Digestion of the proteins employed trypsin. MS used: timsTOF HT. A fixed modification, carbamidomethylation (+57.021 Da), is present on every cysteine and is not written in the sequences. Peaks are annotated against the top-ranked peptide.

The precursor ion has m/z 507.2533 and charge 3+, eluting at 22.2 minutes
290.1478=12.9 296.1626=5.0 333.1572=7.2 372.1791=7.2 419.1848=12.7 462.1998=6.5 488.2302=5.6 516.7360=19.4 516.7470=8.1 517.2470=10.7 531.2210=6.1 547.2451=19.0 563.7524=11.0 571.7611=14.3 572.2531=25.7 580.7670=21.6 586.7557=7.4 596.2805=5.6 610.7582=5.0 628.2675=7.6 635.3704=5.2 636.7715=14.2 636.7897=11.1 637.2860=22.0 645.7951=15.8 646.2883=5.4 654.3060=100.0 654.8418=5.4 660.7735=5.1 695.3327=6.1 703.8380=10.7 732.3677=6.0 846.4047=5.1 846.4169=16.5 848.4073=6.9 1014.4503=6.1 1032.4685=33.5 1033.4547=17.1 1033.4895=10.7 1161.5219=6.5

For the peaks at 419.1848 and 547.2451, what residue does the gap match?
A residue mass of 128.0586, that of glutamine (Q), matches the observed gap of 128.0603.

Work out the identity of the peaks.
290.1478 = y2 | 419.1848 = y3 | 547.2451 = y4 | 732.3677 = y6 | 846.4047 = y7 | 488.2302 = y8^2 | 1032.4685 = y9 | 516.7360 = y9^2 | 580.7670 = y10^2 | 654.3060 = y11^2 | 703.8380 = y12^2 | 1014.4503 = y9-H2O | 571.7611 = y10-H2O^2 | 572.2531 = y10-NH3^2 | 645.7951 = y11-NH3^2 | 695.3327 = y12-NH3^2 | 333.1572 = internal-FQG | 462.1998 = internal-FQGE

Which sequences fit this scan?
IVFQGENGKQEDR (prob. 99%)